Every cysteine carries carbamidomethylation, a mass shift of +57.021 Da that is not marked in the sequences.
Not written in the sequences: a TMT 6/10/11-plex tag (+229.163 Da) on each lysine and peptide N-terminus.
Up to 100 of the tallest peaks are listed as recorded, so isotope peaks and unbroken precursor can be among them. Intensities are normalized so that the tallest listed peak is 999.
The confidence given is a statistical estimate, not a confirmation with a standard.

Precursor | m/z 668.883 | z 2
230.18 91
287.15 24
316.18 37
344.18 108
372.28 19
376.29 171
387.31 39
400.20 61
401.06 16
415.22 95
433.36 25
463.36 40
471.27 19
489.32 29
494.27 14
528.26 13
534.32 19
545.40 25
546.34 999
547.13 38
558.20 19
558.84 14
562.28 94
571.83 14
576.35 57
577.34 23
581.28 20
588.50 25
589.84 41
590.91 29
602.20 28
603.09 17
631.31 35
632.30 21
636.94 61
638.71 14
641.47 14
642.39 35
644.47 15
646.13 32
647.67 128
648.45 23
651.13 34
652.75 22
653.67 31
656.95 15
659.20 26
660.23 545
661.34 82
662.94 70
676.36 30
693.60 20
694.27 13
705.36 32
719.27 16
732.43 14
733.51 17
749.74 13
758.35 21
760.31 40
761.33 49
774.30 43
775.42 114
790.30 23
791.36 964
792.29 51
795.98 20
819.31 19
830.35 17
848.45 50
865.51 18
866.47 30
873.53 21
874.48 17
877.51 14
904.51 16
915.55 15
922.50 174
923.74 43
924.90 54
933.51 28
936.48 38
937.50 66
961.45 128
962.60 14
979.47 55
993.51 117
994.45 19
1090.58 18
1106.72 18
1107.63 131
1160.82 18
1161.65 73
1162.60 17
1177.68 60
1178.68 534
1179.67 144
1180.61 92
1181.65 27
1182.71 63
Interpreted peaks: 376.29 (y1) | 489.32 (y2) | 546.34 (y3) | 661.34 (y4) | 775.42 (y5) | 922.50 (y6) | 993.51 (y7) | 344.18 (b1) | 415.22 (b2) | 562.28 (b3) | 676.36 (b4) | 791.36 (b5) | 848.45 (b6) | 961.45 (b7) | 758.35 (y5-NH3) | 545.40 (b3-NH3) | 659.20 (b4-NH3) | 774.30 (b5-NH3) | 316.18 (a1) | 387.31 (a2) | 933.51 (a7) | 660.23 (parent-H2O++) | 792.29 (b5 isotope) | 962.60 (b7 isotope) | 994.45 (y7 isotope)
Candidates:
#1 NAFNDGLK (confidence 0.99)
Chemical formula: C54[13C]8H99N13[15N]2O17
Monoisotopic mass: 1335.7552 Da
Backbone bonds with an ion: 7 of 7
Observed mass: 1335.751 Da
Termini: one end was not made by the enzyme
Residues the ladder does not order: none

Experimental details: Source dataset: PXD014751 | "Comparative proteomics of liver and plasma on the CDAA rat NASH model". The sample derives from Rattus norvegicus. The sample: strain: Han Wistar (RjHan:WI); time: 12 weeks on diet; diet: CDAA and CSAA animals mixed in one TMT plex. The protease used was trypsin. Acquisition details: instrument Orbitrap Fusion Lumos, fragmentation CID. Fragment masses are of low resolution, good to about 0.5 m/z.